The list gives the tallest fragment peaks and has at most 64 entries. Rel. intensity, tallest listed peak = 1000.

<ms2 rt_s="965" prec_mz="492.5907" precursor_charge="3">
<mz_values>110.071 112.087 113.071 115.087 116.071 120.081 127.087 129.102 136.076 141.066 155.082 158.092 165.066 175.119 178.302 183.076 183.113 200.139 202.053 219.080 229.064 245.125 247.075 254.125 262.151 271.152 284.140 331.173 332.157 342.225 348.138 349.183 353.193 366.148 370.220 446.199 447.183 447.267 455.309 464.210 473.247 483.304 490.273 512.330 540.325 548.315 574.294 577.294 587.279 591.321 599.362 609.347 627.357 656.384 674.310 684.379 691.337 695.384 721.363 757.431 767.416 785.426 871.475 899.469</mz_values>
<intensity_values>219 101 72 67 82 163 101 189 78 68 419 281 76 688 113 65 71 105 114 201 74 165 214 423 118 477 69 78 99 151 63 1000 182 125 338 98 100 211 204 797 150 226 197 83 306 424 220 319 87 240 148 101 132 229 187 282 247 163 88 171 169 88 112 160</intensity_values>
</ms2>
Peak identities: y3 (349.183); y4 (464.210); y1 (175.119); b2 (271.152); b2-NH3 (254.125); b3 (370.220); y5 (577.294); b5 (540.325); b7 (684.379); y1-NH3 (158.092); y6 (691.337); a7 (656.384); b4 (483.304); a4 (455.309); y6-NH3 (674.310); b3-NH3 (353.193); a8 (757.431); b8-H2O (767.416); y2-NH3 (245.125); b9 (899.469); a3 (342.225); a6 (599.362); b6 (627.357); y2 (262.151); a9 (871.475); b6-H2O (609.347); immonium R-NH3 (112.087); y4-NH3 (447.183); y3-NH3 (332.157); y4-H2O (446.199); b8 (785.426); a5 (512.330); y3-H2O (331.173)
Possible sequences:
  NRVIGSGTNLDSSR: firm
Formula: C58H102N22O23 | Calculated mass: 1474.7488 Da | Intensity explained: 65%

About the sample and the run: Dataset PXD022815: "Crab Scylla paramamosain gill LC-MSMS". Derived from Scylla paramamosain. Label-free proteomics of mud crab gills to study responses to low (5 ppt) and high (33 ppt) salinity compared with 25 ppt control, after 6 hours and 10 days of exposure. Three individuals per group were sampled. The digestion used trypsin. The fragmentation method was HCD, and the measurements were made on Orbitrap Fusion Lumos.